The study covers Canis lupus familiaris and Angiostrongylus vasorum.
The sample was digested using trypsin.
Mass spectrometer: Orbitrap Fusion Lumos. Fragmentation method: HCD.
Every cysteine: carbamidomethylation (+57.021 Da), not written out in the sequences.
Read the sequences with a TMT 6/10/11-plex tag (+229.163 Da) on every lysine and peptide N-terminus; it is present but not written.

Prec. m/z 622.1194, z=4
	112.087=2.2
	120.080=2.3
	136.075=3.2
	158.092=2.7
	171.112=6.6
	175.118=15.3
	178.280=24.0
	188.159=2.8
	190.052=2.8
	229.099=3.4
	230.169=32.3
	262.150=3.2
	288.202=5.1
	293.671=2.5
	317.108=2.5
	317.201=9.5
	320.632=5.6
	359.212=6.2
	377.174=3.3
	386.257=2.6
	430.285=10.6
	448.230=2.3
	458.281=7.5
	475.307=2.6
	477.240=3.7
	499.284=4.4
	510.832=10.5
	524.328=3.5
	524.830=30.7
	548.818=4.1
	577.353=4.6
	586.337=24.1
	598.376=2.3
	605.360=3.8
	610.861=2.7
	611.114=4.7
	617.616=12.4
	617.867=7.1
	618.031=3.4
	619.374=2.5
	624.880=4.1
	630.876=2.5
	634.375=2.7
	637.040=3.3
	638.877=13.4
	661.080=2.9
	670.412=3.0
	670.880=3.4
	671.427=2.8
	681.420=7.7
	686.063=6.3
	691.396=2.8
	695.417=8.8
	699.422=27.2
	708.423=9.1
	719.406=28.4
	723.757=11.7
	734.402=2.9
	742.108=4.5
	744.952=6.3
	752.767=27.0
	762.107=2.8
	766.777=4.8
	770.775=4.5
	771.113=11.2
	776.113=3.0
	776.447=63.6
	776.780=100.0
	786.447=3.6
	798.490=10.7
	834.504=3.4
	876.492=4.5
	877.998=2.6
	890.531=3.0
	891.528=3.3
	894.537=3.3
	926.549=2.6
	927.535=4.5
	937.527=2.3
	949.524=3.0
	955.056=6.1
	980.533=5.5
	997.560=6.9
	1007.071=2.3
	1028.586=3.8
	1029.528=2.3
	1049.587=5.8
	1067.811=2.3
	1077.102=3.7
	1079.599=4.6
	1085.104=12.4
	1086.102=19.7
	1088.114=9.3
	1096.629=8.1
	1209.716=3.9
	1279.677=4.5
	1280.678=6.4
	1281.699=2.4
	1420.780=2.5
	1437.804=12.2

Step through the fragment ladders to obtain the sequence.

The precursor at m/z 622.1194, charge 4+, has a neutral mass of 2484.448 Da.

y series, reading in from the C-terminus, initial value water plus a proton (19.018):
y1 175.118: +156.100 = R
y2 262.150: +87.032 = S
y ion 477.240: +215.090 = a mass that would fit N + T, or Q + S
y ion 834.504: +357.264 = K(+229.16)
y ion 997.560: +163.056 = Y
y ion 1096.629: +99.069 = V
y ion 1209.716: +113.087 = L/I
y ion 1437.804: +228.088 = a mass that would fit M + P, or N + N
From the end of the y ladder to the whole peptide (MH+): 1047.65 = a gap of unknown composition

b fragments, read from the N-terminus, starting with one proton (1.007):
b1 317.201: +316.194 = S with the terminal +229.16
b2 430.285: +113.084 = L/I
b3 577.353: +147.068 = F
b4 634.375: +57.022 = G
b5 691.396: +57.021 = G

Joining the ladders at b 691.396 and y 1437.804: 357.26 = K(+229.16)

So far the sequence reads SLFGGK{228.088}LVYK{215.090}SR, with masses in place of the unread parts. L = Leu or Ile.

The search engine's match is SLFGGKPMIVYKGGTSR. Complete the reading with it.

Gap 228.088 -> PM (228.093)
Gap 215.090 -> GGT (215.091)
Its calculated mass is 2484.450 Da, and the precursor gives 2484.448.

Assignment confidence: firm
Fragment annotation: 175.118 is y1; 262.150 is y2; 477.240 is y5; 834.504 is y6; 997.560 is y7; 499.284 is y7++; 1096.629 is y8; 548.818 is y8++; 1209.716 is y9; 605.360 is y9++; 670.880 is y10++; 1437.804 is y11; 719.406 is y11++; 926.549 is y13++; 618.031 is y13+++; 955.056 is y14++; 637.040 is y14+++; 1028.586 is y15++; 686.063 is y15+++; 723.757 is y16+++; 317.201 is b1; 430.285 is b2; 577.353 is b3; 634.375 is b4; 691.396 is b5; 524.830 is b6++; 638.877 is b8++; 695.417 is b9++; 744.952 is b10++; 670.412 is b12+++; 708.423 is b14+++; 742.108 is b15+++; 771.113 is b16+++; 158.092 is y1-NH3; 980.533 is y7-NH3; 1079.599 is y8-NH3; 1420.780 is y11-NH3; 617.616 is precursor-H2O++++; 617.867 is precursor-NH3++++; 619.374 is int(FGGK); 112.087 is immonium R-NH3; 120.080 is immonium F; 136.075 is immonium Y; 230.169 is intact tag